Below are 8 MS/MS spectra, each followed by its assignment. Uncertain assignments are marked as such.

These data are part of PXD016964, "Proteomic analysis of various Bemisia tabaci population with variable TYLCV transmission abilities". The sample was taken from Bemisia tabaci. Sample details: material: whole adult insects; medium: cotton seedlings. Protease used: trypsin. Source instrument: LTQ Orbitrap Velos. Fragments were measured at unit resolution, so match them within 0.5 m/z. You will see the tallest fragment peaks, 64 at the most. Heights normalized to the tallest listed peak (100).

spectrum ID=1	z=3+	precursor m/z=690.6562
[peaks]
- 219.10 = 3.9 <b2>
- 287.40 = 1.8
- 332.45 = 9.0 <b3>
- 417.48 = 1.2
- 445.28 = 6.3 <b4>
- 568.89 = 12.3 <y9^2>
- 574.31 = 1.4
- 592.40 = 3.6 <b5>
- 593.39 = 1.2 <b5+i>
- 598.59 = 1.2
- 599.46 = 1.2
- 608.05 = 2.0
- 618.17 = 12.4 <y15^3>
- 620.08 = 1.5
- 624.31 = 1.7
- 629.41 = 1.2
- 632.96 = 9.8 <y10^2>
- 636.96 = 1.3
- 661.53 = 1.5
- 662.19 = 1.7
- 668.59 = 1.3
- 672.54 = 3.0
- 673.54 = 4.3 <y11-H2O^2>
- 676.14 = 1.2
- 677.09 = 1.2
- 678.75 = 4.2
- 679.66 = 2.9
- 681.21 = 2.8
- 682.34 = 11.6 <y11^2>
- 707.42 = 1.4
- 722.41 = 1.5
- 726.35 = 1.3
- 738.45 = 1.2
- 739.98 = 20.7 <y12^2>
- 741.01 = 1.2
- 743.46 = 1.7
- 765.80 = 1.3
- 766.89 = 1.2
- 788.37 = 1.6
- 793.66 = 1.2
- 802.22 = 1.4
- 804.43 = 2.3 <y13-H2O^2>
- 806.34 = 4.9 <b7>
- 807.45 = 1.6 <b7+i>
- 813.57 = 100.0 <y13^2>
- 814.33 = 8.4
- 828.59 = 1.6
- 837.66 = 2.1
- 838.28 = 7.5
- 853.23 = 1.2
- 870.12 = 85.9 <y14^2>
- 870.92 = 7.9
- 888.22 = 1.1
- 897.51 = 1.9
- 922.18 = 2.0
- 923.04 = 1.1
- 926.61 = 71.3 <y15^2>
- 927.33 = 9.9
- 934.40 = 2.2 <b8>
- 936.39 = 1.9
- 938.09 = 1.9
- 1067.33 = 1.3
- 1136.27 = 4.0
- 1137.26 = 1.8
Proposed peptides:
- SMIIFDVKPWDDETDMK: near certain, 99%
Modifications: none
Monoisotopic mass: 2068.9486 Da
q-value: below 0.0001

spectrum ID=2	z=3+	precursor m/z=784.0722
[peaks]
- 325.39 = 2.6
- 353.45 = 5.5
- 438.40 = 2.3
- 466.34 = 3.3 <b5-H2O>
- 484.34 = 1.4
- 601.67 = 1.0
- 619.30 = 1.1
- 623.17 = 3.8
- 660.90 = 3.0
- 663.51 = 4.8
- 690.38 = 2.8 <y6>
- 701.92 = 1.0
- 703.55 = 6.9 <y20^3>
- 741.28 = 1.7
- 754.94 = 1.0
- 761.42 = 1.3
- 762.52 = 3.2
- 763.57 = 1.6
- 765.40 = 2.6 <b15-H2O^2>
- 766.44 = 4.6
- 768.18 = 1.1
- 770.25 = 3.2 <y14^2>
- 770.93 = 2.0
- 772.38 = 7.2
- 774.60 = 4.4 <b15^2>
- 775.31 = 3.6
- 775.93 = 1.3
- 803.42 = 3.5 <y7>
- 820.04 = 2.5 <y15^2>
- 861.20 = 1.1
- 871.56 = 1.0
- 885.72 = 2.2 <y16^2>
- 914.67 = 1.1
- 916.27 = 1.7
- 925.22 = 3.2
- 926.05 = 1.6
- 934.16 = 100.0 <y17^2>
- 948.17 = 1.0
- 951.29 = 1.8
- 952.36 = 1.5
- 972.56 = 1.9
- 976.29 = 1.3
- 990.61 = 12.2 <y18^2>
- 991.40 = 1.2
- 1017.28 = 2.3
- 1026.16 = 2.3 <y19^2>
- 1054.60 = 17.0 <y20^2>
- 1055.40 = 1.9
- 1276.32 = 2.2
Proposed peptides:
- ELGALPMVHAENGDIIAENTKK: near certain, 99%
Modifications: none
Monoisotopic mass: 2349.1998 Da
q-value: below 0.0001

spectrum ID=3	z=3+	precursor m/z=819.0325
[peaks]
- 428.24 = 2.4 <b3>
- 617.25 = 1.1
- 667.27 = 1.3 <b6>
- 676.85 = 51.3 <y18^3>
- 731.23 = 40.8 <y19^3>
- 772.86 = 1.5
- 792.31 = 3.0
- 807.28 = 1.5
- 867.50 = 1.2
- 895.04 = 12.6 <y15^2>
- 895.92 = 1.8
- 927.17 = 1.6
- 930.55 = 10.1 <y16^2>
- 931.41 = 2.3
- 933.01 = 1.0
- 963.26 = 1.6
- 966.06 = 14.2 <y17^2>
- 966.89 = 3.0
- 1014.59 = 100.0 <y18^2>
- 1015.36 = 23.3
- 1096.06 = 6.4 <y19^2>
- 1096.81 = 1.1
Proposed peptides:
- C[Methylthio]DYPAAC[Methylthio]NAMETLLIHEDLLK: very likely, 90%
Modifications: methylthio (MMTS) blocking on C1 and methylthio (MMTS) blocking on C7
Monoisotopic mass: 2454.0762 Da
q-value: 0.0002

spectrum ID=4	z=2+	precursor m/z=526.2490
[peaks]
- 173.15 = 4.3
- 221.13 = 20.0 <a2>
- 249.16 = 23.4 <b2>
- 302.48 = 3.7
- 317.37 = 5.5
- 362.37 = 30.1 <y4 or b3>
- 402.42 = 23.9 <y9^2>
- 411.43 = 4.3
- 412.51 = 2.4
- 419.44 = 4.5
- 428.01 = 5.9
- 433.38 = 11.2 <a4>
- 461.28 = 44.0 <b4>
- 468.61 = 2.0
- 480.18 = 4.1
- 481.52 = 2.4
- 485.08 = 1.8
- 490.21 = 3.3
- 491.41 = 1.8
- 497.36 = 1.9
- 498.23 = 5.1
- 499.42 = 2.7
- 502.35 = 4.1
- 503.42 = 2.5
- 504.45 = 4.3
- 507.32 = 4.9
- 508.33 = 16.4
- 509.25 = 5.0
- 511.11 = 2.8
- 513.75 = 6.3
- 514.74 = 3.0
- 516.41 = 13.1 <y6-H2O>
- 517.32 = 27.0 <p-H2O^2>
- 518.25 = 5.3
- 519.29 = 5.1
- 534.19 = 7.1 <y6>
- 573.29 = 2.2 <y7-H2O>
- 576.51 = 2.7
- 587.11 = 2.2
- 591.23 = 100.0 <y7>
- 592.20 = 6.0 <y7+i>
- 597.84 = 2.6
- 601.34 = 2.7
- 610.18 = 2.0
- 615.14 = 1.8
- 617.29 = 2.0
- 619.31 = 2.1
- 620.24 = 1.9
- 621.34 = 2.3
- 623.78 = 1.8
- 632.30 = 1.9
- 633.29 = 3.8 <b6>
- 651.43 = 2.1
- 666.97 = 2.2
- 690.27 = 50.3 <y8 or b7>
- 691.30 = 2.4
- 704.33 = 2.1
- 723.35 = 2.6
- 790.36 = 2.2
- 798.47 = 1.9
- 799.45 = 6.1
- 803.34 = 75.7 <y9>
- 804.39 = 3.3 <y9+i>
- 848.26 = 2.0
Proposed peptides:
- C[Methylthio]VLVGDGGTGK: near certain, 99%
Modifications: methylthio (MMTS) blocking on C1
Monoisotopic mass: 1050.4838 Da
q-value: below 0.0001

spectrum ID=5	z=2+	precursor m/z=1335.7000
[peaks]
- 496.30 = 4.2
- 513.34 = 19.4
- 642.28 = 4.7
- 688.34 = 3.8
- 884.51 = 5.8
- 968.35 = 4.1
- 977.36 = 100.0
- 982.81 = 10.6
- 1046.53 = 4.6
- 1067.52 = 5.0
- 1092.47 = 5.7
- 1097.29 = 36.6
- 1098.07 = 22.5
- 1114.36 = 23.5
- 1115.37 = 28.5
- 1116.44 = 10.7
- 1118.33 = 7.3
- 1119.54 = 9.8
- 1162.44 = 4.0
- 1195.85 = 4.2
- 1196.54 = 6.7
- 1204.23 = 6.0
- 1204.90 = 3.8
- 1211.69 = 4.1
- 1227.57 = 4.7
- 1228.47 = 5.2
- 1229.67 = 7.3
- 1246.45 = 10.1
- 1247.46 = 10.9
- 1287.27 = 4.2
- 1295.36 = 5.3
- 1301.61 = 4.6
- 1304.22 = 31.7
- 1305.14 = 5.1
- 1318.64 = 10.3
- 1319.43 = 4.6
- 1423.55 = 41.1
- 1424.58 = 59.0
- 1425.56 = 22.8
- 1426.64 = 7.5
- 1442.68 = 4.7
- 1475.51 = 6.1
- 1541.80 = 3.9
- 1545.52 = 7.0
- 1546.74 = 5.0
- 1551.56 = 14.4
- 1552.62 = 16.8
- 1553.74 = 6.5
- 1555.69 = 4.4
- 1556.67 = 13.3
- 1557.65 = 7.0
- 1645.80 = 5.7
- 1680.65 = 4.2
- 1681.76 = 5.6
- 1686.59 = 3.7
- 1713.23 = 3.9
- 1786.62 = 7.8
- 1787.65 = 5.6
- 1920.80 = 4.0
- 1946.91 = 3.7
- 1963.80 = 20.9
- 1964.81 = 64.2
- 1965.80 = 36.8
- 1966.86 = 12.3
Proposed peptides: unknown

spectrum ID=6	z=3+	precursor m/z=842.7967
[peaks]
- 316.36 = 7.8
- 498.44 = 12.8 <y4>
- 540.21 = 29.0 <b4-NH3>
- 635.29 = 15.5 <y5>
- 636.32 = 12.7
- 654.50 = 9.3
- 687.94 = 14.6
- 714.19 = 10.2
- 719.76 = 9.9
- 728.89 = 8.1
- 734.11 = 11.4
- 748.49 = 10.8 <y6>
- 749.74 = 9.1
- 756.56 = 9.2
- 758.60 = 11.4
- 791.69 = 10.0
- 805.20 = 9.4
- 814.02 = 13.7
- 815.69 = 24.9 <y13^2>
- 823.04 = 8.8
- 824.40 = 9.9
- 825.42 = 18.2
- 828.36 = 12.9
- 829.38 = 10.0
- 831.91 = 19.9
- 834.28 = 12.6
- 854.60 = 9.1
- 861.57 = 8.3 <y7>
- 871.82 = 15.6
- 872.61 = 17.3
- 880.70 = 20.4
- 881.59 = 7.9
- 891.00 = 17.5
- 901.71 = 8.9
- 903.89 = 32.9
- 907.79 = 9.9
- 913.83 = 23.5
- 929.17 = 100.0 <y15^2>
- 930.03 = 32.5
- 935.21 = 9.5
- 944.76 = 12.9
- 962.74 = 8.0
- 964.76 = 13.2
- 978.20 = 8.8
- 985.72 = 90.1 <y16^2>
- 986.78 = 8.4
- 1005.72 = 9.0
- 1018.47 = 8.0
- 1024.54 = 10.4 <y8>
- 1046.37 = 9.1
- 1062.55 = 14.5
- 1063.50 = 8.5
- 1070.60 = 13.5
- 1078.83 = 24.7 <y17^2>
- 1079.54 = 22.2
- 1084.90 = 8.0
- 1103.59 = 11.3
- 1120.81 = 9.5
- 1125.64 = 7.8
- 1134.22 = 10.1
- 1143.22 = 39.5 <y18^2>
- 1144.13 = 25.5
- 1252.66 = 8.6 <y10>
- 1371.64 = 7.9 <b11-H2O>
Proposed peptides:
- QLEWLNLDYVDLYLIHLPIR: near certain, 99%
Modifications: none
Monoisotopic mass: 2525.3682 Da
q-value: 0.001

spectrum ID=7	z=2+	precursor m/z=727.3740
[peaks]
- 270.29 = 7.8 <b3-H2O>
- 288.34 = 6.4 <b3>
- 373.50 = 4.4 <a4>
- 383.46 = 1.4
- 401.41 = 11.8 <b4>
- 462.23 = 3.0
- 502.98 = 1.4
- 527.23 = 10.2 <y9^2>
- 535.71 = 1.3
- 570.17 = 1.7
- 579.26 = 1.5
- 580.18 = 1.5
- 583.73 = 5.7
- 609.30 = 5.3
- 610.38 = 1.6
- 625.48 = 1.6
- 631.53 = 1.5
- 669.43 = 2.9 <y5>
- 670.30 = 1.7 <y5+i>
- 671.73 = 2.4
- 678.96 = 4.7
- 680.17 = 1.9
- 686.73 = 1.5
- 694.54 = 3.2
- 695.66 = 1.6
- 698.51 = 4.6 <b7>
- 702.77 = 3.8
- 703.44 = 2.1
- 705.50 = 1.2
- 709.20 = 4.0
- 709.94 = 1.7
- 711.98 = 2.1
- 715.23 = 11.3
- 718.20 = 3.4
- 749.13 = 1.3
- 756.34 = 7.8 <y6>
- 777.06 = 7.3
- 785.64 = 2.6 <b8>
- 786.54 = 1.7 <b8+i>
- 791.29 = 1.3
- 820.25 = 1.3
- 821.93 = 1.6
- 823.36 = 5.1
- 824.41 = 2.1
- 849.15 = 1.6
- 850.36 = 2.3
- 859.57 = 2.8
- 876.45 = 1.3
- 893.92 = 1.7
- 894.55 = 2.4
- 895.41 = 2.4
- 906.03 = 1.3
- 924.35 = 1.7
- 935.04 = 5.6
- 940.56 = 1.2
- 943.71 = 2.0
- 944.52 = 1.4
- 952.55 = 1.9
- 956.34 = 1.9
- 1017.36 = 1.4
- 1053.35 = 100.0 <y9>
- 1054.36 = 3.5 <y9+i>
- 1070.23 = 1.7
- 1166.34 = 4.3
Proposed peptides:
- TSVIPSISPYC[Methylthio]LK: very likely, 85%
Modifications: methylthio (MMTS) blocking on C11
Monoisotopic mass: 1452.7357 Da
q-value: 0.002

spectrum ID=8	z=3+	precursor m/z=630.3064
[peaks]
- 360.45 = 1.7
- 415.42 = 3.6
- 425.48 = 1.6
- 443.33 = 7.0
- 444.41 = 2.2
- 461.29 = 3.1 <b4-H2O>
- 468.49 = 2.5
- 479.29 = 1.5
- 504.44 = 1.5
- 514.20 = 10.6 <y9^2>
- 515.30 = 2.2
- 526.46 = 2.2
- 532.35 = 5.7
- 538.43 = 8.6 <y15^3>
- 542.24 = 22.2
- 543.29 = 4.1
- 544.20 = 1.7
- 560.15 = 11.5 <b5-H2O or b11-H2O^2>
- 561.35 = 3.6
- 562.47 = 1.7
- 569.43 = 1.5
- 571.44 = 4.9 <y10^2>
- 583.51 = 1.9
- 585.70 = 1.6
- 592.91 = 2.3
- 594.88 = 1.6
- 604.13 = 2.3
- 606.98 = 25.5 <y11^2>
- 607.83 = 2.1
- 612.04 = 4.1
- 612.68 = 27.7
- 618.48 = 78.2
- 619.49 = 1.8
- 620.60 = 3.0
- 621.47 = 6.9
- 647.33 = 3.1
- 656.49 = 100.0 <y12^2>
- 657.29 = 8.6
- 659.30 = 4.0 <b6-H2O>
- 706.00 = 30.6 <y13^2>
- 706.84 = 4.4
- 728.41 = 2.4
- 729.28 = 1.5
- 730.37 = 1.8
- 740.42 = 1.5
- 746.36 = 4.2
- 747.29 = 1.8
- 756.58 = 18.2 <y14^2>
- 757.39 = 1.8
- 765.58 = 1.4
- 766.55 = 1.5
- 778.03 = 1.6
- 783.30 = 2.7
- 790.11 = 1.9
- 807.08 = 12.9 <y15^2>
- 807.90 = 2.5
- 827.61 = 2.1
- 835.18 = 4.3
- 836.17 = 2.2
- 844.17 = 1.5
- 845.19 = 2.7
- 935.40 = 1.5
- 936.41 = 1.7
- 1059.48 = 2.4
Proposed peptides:
- EFTTVVADTGDFEAMKK: very likely, 90%
Modifications: none
Monoisotopic mass: 1887.8924 Da
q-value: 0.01